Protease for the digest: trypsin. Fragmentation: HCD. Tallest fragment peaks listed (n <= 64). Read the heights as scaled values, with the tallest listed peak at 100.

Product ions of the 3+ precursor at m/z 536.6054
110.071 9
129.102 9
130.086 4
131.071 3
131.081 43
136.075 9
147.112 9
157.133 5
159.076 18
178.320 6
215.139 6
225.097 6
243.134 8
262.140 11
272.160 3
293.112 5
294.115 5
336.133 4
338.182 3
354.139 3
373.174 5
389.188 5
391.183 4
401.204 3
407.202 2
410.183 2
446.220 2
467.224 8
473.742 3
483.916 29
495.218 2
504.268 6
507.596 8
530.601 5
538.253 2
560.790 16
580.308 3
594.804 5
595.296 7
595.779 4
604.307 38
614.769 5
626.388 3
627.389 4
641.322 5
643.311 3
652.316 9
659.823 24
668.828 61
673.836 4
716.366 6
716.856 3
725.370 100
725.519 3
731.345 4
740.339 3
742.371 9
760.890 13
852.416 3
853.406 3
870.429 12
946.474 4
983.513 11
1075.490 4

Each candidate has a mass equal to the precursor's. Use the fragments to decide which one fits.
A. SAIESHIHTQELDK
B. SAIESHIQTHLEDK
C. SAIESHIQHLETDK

Option B. Ion types: b and y; matched: 15 for A, 18 for B and 15 for C.

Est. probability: 99%
Identified fragments: y12^2 725.370 | y11^2 668.828 | a2 131.081 | y10^2 604.307 | y12^3 483.916 | y11-18^2 659.823 | b2 159.076 | y9^2 560.790 | y13^2 760.890 | y7 870.429 | y8 983.513 | y2 262.140 | y1 147.112 | immonium H 110.071 | y1-18 129.102 | y6 742.371 | int(IESH) 467.224 | y13^3 507.596 | int(IE) 243.134 | y10-18^2 595.296 | int(IE-28) 215.139 | int(SH) 225.097 | y12-18^2 716.366 | y4 504.268 | y5 641.322 | y3-18 373.174 | precursor-18^3 530.601 | y3 391.183 | y1-17 130.086 | b13^2 731.345 | int(ESH-18) 336.133 | b12^2 673.836 | int(ESH) 354.139 | y12-17^2 716.856 | int(SHI) 338.182 | b3 272.160 | y7-18 852.416 | y7-17 853.406 | b4 401.204 | y11^3 446.220 | int(HLED) 495.218